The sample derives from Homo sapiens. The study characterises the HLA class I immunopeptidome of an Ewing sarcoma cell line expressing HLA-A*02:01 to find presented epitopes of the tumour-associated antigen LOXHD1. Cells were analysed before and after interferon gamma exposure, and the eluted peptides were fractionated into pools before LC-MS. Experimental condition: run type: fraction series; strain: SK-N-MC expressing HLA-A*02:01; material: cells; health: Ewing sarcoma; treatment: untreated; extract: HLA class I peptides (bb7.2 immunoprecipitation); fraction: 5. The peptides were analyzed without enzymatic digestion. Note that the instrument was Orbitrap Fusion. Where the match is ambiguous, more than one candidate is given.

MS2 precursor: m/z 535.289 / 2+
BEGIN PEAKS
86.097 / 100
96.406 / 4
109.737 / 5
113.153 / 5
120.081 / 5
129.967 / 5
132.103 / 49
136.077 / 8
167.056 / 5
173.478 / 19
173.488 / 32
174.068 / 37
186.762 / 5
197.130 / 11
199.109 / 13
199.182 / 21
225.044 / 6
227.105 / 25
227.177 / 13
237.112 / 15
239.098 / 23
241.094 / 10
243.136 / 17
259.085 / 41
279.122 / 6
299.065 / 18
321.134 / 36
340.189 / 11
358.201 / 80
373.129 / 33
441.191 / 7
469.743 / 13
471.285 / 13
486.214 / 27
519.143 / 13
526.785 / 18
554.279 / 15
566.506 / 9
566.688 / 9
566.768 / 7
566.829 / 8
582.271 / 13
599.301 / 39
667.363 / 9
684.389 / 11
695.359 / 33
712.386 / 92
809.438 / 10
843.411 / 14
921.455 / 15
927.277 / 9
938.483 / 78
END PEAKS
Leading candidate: ELPCRLPEL
Estimated confidence: 0.65
Alternative assignments: IIEENIPEL 0.30
Observed mass: 1068.563 Da
What each peak is, assuming the first:
  132.103 y1 +L
  358.201 y3 +PE
  471.285 y4 +L
  243.136 b2 +EL
  340.189 b3 +P
  599.301 b5 +CR
  712.386 b6 +L
  809.438 b7 +P
  938.483 b8 +E
  469.743 b8(2+)
  582.271 b5-NH3
  695.359 b6-NH3
  921.455 b8-NH3
  684.389 a6
  526.785 precursor-NH3(2+)
  199.109 internal PE-CO
  227.105 internal PE
  86.097 Imm-L/I